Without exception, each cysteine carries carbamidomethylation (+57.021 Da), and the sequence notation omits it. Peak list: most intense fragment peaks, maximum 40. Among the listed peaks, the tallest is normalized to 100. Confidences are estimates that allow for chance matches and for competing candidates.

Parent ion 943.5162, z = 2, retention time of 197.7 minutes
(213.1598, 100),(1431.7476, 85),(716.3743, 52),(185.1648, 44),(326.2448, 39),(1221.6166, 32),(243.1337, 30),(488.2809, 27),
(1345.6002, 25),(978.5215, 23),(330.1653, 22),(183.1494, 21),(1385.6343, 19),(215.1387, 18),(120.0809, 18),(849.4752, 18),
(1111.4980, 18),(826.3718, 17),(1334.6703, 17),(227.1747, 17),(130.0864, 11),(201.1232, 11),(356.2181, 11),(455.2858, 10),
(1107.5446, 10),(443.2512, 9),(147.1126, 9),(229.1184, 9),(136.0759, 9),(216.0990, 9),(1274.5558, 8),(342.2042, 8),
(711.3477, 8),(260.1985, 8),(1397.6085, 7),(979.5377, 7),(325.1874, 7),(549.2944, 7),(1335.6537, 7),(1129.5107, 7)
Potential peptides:
- VLLEPLNEETFINNLK	very strong, 99%
PTMs: none | Molecular formula: C86H140N20O27 | Monoisotopic mass: 1885.0197 Da | Neutral mass: 1885.018 Da | Order not shown by the fragments: V1-L2, N7-E8, T10-I12
Fragment matches: imm F = 120.0809, y_1-NH3 = 130.0864, y_1 = 147.1126, a_2 = 185.1648, b_2 = 213.1598, int. LE-CO = 215.1387, int. LL = 227.1747, int. LE = 243.1337, y_2 = 260.1985, int. PLN = 325.1874, b_3 = 326.2448, int. LLE = 356.2181, b_4 = 455.2858, y_4 = 488.2809, y_12^2 = 716.3743, y_7 = 849.4752, y_8 = 978.5215, y_10 = 1221.6166, y_11 = 1334.6703, y_12 = 1431.7476

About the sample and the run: Sampled organism(s): Homo sapiens. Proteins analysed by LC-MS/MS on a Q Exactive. Sample conditions: method: Q Exactive, LC-MS/MS. Fragmentation method: HCD.